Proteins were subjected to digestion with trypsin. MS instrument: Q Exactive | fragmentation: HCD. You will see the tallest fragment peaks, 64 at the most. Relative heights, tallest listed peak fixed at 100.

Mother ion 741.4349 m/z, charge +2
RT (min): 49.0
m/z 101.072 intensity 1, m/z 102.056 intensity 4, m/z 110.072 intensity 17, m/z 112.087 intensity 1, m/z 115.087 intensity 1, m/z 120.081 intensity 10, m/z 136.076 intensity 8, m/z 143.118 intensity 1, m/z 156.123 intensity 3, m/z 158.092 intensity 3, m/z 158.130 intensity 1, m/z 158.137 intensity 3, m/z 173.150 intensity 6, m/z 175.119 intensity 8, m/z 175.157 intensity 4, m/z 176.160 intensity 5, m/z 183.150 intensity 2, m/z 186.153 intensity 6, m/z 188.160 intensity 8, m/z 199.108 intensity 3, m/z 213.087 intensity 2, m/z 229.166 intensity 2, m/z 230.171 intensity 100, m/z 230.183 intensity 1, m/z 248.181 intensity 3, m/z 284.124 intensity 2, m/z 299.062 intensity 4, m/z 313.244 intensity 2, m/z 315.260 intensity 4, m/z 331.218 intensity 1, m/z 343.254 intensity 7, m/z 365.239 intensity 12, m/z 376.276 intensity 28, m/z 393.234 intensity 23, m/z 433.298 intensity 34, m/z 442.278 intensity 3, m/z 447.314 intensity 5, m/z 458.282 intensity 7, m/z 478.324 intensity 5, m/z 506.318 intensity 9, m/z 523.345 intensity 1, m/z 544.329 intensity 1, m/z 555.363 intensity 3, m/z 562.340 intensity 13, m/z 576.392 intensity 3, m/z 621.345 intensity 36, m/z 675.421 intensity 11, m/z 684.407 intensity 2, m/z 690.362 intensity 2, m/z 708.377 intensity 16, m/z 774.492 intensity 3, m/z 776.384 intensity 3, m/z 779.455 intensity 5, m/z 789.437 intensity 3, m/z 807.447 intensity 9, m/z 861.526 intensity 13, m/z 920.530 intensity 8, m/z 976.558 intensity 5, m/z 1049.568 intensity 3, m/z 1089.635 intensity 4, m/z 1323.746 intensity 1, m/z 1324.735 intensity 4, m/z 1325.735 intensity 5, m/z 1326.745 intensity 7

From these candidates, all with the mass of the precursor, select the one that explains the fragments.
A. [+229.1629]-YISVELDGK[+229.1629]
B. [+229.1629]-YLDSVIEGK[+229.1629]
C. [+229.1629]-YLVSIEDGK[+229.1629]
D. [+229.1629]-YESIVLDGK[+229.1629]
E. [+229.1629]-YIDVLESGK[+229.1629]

(B)
Matches (b and y ions) = 7 for A, 15 for B, 7 for C, 5 for D and 9 for E.

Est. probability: 99%
Annotated peaks: {"102.056": "imm(E)", "136.076": "imm(Y)", "230.171": "intact tag", "365.239": "a1", "376.276": "y1", "393.234": "b1", "433.298": "y2", "478.324": "a2", "506.318": "b2", "544.329": "y3-H2O", "562.340": "y3", "621.345": "b3", "675.421": "y4", "690.362": "b4-H2O", "708.377": "b4", "774.492": "y5", "779.455": "a5", "789.437": "b5-H2O", "807.447": "b5", "861.526": "y6", "920.530": "b6", "976.558": "y7", "1049.568": "b7", "1089.635": "y8"}